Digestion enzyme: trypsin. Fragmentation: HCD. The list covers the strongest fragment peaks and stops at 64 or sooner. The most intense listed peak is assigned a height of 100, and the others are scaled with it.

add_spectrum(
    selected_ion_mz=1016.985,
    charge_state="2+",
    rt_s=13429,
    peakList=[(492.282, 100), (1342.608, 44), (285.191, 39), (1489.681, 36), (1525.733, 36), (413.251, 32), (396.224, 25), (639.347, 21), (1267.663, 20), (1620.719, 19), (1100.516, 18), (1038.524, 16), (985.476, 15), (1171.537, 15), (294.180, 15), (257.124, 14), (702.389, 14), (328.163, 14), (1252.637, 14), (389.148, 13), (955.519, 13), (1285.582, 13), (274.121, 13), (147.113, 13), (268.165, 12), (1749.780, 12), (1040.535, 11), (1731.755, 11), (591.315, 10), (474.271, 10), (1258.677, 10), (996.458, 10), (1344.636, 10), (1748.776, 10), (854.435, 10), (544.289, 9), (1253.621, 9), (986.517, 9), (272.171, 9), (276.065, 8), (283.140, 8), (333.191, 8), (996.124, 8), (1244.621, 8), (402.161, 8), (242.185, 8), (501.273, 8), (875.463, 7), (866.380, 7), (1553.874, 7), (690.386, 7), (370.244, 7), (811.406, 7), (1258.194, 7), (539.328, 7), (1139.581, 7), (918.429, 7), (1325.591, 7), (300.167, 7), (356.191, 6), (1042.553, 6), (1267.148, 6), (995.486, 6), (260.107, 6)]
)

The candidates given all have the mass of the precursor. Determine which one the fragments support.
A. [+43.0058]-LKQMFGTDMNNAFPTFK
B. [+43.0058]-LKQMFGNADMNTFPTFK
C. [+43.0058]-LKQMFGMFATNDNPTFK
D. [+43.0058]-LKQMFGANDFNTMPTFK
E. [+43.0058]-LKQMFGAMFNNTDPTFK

Best fit: B

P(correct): 98%
Ion assignments: y1 = 147.113 | QM internal = 260.107 | b2-NH3 = 268.165 | b2 = 285.191 | y2 = 294.180 | b3-NH3 = 396.224 | b3 = 413.251 | y4-H2O = 474.271 | y4 = 492.282 | b4 = 544.289 | y5 = 639.347 | y7 = 854.435 | y15-NH3 2+ = 866.380 | y8 = 985.476 | y9 = 1100.516 | y10 = 1171.537 | y11 = 1285.582 | y12-NH3 = 1325.591 | y12 = 1342.608 | y13 = 1489.681 | y14 = 1620.719 | y15-NH3 = 1731.755 | y15 = 1748.776 | y15 isotope = 1749.780